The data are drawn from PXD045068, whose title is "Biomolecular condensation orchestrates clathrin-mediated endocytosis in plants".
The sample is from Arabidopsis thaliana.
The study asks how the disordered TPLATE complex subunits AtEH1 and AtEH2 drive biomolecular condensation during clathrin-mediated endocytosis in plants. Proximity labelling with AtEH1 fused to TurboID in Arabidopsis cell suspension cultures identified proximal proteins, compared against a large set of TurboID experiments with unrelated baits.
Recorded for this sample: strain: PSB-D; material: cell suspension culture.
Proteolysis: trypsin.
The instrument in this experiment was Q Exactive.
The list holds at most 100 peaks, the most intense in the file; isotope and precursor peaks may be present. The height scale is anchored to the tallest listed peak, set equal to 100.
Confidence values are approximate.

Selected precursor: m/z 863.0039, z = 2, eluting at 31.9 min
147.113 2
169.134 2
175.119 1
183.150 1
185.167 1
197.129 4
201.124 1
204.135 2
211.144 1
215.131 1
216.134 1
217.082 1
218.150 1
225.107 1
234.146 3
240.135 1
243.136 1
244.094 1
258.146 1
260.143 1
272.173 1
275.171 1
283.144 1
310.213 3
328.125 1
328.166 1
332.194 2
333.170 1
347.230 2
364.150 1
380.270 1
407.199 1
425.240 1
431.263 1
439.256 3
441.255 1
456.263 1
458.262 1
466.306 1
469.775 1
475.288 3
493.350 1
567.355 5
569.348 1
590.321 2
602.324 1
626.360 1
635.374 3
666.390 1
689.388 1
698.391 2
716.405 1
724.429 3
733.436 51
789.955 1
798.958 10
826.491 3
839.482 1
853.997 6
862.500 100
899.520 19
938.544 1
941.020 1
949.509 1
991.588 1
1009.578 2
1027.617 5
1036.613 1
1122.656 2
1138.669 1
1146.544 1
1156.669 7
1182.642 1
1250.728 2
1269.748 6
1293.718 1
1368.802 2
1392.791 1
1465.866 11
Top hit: KMPVLEKPLVDQLSK [99%]
Chemical formula: C78H137N19O22S
Error: +1.5 ppm
Intensity explained: 57%
Cleavages seen: 13 of 14
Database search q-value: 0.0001
Order not fixed by the main ion series: P8-L9
Assigned peaks: 147.11 [y(1)], 169.13 [int PV-CO], 183.15 [int PL-CO], 197.13 [int PV], 201.12 [int LS], 211.14 [int PL], 216.13 [y(2)-H2O], 234.15 [y(2)], 240.14 [int EK-H2O], 243.14 [int LE], 244.09 [int DQ], 258.15 [int EK], 260.14 [b(2)], 310.21 [int PVL], 347.23 [y(3)], 425.24 [int PLVD], 439.26 [int PVLE], 441.26 [y(8)-H2O++], 456.26 [b(4)], 458.26 [y(4)-NH3], 475.29 [y(4)], 567.36 [int PVLEK], 569.35 [b(5)], 590.32 [y(5)], 626.36 [y(11)-H2O++], 635.37 [y(11)++], 689.39 [y(6)], 698.39 [b(6)], 724.43 [y(13)-H2O++], 733.44 [y(13)++], 789.96 [b(14)++], 798.96 [y(14)++], 826.49 [b(7)], 854.00 [precursor-H2O++], 899.52 [y(8)], 1027.62 [y(9)], 1036.61 [b(9)], 1138.67 [y(10)-H2O], 1156.67 [y(10)], 1250.73 [b(11)], 1269.75 [y(11)], 1368.80 [y(12)], 1465.87 [y(13)]
Likely interfering peptide: RPATSLNVVALGNVGAGK/2 at m/z 862.50, with 204.14 [y(2)], 275.17 [y(3)], 332.19 [y(4)], 431.26 [y(5)], 602.32 [y(7)], 938.54 [b(9)], 1009.58 [b(10)], 1392.79 [b(14)]